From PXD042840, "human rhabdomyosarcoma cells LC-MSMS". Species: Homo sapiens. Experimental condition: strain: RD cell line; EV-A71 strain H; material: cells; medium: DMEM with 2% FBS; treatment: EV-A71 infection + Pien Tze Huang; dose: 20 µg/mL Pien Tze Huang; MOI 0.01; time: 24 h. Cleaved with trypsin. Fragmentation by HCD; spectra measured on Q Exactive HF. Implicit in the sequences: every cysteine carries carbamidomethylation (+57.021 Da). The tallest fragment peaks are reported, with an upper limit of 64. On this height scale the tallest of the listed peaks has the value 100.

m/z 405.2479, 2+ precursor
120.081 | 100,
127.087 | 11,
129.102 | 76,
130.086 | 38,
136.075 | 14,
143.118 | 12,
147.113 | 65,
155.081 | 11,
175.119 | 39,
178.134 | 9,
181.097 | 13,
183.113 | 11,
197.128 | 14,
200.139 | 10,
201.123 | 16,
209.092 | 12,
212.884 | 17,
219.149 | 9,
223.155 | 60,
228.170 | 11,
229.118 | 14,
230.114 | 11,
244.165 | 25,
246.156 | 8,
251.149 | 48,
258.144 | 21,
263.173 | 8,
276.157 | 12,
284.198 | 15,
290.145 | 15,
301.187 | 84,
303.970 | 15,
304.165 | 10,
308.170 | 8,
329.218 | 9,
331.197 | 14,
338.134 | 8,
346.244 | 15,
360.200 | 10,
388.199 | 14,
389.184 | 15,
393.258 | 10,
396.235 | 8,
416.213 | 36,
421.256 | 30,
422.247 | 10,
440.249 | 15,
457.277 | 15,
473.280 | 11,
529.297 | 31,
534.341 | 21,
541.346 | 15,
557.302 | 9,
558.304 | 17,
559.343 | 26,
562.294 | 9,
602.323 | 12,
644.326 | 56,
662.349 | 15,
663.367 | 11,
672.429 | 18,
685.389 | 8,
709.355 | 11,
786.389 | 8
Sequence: HLGLLEK
Posterior probability: 0.99
Mods: none
Chemical formula: C37H64N10O10
Source protein: Probable U3 small nucleolar RNA-associated protein 11 (UTP11, Q9Y3A2)
Taxon: Homo sapiens
Residues whose order the peaks leave open: none
Fragment annotation:
129.102 y1-H2O+
130.086 y1-NH3+
147.113 y1+
223.155 a2+
251.149 b2+
258.144 y2-H2O+
276.157 y2+
284.198 LGL internal
308.170 b3+
393.258 a4+
421.256 b4+
534.341 b5+
559.343 y5+
672.429 y6+